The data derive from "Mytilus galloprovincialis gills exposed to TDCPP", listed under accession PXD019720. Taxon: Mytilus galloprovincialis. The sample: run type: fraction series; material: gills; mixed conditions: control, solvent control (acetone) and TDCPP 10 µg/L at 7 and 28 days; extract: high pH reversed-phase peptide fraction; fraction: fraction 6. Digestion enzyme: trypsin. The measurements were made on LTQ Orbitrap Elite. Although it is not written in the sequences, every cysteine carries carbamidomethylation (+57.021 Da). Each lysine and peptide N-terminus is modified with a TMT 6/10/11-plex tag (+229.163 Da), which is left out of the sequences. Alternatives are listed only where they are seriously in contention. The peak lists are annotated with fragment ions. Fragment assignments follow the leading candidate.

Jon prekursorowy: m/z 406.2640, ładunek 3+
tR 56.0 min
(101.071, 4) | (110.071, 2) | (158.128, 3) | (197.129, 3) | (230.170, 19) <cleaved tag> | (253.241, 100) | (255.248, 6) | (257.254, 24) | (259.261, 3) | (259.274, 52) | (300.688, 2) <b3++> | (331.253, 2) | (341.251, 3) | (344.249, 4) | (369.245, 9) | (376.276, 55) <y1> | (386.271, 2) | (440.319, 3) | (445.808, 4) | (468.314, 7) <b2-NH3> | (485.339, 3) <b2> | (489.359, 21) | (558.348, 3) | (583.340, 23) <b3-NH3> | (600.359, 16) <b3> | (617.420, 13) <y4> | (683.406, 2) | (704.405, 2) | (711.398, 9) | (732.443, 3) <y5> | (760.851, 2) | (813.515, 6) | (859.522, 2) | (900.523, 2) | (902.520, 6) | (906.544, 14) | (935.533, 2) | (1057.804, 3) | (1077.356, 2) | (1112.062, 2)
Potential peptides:
  VRDAAVK (0.80)
Neutral mass: 1215.770 Da